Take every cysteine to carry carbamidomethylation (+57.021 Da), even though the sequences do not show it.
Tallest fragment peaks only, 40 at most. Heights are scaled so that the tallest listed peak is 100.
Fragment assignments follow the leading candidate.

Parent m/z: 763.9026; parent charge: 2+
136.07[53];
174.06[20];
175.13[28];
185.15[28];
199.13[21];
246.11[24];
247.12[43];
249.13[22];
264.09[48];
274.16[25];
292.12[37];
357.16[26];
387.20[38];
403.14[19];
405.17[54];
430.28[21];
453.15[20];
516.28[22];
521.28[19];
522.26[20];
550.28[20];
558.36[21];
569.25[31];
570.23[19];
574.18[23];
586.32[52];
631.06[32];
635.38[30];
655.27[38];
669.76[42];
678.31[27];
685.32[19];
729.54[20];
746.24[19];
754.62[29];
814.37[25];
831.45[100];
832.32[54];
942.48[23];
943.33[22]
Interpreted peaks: 246.11 = y2+, 521.28 = y4+, 635.38 = y5+, 831.45 = y7+, 292.12 = b2+, 405.17 = b3+, 357.16 = y3-NH3+, 942.48 = y8-NH3+, 274.16 = b2-H2O+, 387.20 = b3-H2O+, 550.28 = b4-H2O+, 678.31 = b5-H2O+, 264.09 = a2+, 136.07 = imm. Y, 832.32 = y7+ isotope
Peptide call: QYLYQPVNFQVK
Estimated probability: 0.99
Monoisotopic mass: 1525.7929 Da | Matched intensity: 47% | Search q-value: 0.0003 | From protein: DUF6816 domain-containing protein (Tery_3519, Q10YR5) | Position in protein: 92-103 | Residues the ladder does not order: Q1-Y2, Y4-Q5, P6-V7, F9-Q10, V11-K12

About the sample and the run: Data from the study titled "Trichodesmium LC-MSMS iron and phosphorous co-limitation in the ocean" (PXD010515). Organism of origin: Trichodesmium erythraeum IMS101. Conditions of this sample: strain: IMS101. Protease for the digest: trypsin. The peptides were measured on Orbitrap Fusion. Fragments were measured at unit resolution, so match them within 0.5 m/z.